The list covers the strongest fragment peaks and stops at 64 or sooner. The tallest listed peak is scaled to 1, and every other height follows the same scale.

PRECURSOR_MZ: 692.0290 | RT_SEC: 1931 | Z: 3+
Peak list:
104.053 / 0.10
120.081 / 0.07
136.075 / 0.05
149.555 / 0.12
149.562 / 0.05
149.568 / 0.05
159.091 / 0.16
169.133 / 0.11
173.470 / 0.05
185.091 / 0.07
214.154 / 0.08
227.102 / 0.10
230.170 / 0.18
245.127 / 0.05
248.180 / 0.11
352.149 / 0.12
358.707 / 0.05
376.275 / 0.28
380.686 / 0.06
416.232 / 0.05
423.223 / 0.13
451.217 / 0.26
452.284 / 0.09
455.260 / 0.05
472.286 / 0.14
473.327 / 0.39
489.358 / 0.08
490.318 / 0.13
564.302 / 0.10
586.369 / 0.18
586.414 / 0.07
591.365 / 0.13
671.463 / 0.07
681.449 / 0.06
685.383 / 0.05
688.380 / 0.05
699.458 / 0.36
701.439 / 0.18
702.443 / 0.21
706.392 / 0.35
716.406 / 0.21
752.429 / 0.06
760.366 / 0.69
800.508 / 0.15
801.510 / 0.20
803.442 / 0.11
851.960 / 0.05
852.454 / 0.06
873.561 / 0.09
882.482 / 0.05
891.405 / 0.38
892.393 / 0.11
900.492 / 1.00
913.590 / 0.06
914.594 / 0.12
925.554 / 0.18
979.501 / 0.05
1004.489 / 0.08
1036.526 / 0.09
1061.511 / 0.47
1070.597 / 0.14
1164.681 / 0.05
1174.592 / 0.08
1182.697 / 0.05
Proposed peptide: [+229.1629]-ADTQDMLGLPSPFPISR
How sure: 99%
Modifications: a TMT 6/10/11-plex tag on the N-terminus
Chemical formula: C89[13C]4H149N22[15N]O28S
Calculated mass: 2073.0768 Da
Share of listed intensity explained: 40%
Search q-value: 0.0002
Stretches of unproven order: A1-D2, T3-D5, P12-F13, P14-R17
Ions assigned:
- 900.49: y8
- 760.37: b5
- 1061.51: b8
- 891.41: b6
- 716.41: y6
- 230.17: tag ion
- 472.29: y4
- 1070.60: y10
- 803.44: y7
- 104.05: imm(M)
- 1004.49: b7
- 1174.59: b9
- 120.08: imm(F)
- 358.71: y6²⁺
- 416.23: b2
- 455.26: y4-NH3
- 882.48: y8-H2O

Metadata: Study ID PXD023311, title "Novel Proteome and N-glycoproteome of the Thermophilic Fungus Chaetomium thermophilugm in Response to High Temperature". The sample was taken from Thermochaetoides thermophila. Experimental condition: strain: CGMCC 3.17990; material: mycelium; medium: CCM medium; time: 3 days growth; temperature: 30, 50 and 55 °C mixed in one TMT set; fraction: 10. Digestion: trypsin. The fragmentation method was HCD, and the measurements were made on Q Exactive Plus.